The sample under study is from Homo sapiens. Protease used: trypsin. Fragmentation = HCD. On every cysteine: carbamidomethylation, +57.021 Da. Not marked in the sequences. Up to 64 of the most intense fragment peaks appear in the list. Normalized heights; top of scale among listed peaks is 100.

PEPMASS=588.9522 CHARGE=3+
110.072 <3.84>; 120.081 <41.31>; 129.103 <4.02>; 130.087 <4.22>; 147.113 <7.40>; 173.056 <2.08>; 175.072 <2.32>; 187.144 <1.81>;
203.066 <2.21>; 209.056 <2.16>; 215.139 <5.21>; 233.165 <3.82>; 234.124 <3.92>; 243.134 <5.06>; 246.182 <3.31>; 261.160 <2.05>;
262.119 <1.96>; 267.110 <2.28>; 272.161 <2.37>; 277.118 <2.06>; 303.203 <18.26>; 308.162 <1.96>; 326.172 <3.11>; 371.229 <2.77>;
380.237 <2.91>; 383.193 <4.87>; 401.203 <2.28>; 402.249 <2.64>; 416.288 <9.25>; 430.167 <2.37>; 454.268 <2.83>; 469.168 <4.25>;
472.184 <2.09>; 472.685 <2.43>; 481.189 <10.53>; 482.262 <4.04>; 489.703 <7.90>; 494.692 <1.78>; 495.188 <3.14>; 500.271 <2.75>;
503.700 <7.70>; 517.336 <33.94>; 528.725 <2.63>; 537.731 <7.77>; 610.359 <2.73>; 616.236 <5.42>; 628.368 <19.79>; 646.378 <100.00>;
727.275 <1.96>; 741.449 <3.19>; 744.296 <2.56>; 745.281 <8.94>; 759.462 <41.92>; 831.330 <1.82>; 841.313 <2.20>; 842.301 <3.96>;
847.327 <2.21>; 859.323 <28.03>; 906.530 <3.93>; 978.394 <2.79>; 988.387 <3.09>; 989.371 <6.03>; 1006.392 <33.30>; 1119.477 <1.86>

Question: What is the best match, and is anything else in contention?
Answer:
1. DSQ[Deamidated]HFENFLETIGVK [0.99]

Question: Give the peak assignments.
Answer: 147.11 y1+ | 246.18 y2+ | 303.20 y3+ | 416.29 y4+ | 517.34 y5+ | 646.38 y6+ | 759.46 y7+ | 380.24 y7++ | 906.53 y8+ | 203.07 b2+ | 469.17 b4+ | 616.24 b5+ | 745.28 b6+ | 859.32 b7+ | 430.17 b7++ | 1006.39 b8+ | 503.70 b8++ | 1119.48 b9+ | 129.10 y1-H2O+ | 130.09 y1-NH3+ | 628.37 y6-H2O+ | 741.45 y7-H2O+ | 371.23 y7-H2O++ | 727.28 b6-H2O+ | 841.31 b7-H2O+ | 842.30 b7-NH3+ | 988.39 b8-H2O+ | 989.37 b8-NH3+ | 494.69 b8-H2O++ | 495.19 b8-NH3++ | 175.07 a2+ | 831.33 a7+ | 978.39 a8+ | 187.14 int(TI-CO) | 215.14 int(TI) | 233.17 int(FL-CO) | 234.12 int(NF-CO) | 243.13 int(LE) | 261.16 int(FL) | 262.12 int(NF) | 267.11 int(Q[Deamidated]H) | 272.16 int(TIG) | 277.12 int(FE) | 401.20 int(ETIG) | 110.07 imm. H | 120.08 imm. F

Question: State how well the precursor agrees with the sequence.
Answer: Theoretical m/z 588.9528; mass error -1.1 ppm.

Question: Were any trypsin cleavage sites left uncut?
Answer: No, none.

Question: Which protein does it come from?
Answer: Cerebral cavernous malformations 2 protein (CCM2, Q9BSQ5), residues 361 to 375.

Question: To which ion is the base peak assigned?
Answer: At m/z 646.378 the ion is y6+, which denotes the last 6 residues (ETIGVK), charge 1+.